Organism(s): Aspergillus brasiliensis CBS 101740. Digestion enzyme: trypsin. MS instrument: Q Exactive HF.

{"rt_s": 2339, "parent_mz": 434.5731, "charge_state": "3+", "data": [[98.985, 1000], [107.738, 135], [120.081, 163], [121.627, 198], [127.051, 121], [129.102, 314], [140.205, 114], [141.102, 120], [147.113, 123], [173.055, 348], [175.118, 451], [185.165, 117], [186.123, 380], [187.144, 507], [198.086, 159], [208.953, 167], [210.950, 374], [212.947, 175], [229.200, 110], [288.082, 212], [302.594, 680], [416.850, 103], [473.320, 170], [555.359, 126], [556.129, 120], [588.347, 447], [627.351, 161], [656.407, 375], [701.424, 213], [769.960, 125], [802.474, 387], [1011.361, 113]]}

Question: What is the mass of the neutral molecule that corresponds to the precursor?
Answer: 1300.697 Da, from (m/z − 1.00728) × 3.

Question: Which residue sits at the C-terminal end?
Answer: R (arginine).

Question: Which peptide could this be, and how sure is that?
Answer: DGDVITIDAVKR
Probability: 0.99

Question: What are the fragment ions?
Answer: 175.118 y1, 473.320 y4, 588.347 y5, 701.424 y6, 802.474 y7, 173.055 b2, 288.082 b3

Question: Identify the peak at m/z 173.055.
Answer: That's b2 at m/z 173.055, in other words the first 2 residues (DG), charge 1+.

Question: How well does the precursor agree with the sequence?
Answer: The calculated value is m/z 434.5735, and the resulting error is -0.9 ppm.

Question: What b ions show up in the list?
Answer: b2 and b3.